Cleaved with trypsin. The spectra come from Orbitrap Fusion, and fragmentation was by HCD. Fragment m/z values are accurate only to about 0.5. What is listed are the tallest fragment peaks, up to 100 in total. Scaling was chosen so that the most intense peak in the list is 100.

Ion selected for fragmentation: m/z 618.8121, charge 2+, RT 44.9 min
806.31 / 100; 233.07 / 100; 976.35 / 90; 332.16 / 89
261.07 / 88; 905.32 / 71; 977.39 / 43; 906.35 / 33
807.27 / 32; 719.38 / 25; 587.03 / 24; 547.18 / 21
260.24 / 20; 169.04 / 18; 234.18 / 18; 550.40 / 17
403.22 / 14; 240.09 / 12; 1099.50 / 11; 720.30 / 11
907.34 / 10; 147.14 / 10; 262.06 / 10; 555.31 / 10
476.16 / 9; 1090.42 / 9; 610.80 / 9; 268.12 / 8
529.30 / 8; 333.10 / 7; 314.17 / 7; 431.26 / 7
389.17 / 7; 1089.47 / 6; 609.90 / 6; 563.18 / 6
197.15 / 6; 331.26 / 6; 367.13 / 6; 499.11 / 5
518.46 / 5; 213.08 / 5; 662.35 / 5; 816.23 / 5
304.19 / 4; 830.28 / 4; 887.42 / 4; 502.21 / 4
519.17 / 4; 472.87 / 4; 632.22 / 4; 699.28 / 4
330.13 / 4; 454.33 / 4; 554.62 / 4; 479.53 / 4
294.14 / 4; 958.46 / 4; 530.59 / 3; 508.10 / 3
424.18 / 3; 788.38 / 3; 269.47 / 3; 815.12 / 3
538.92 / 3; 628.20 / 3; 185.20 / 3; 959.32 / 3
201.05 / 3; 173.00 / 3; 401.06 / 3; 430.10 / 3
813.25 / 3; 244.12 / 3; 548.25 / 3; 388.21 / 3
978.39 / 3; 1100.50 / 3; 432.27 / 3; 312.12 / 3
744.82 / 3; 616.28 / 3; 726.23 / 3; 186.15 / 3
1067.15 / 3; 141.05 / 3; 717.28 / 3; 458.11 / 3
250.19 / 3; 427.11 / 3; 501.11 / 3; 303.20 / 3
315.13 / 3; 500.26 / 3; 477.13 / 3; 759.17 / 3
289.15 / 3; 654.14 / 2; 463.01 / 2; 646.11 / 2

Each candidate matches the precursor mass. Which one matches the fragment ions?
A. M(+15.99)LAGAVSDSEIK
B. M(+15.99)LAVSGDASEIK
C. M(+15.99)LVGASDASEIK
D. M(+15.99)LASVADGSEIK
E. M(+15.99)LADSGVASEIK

M(+15.99)LAVSGDASEIK, listed as B.

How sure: 99%
Assigned peaks: {"147.14": "y1", "233.07": "a2", "260.24": "y2", "261.07": "b2", "304.19": "a3", "314.17": "b3-H2O", "332.16": "b3", "389.17": "y3", "403.22": "a4", "431.26": "b4", "476.16": "y4", "477.13": "y4 iso1", "529.30": "y5-H2O", "547.18": "y5", "548.25": "y5 iso1", "719.38": "y7", "720.30": "y7 iso1", "788.38": "y8-H2O", "806.31": "y8", "807.27": "y8 iso1", "830.28": "b9-H2O", "887.42": "y9-H2O", "905.32": "y9", "906.35": "y9 iso1", "958.46": "y10-H2O", "976.35": "y10", "1089.47": "y11", "1090.42": "b11"}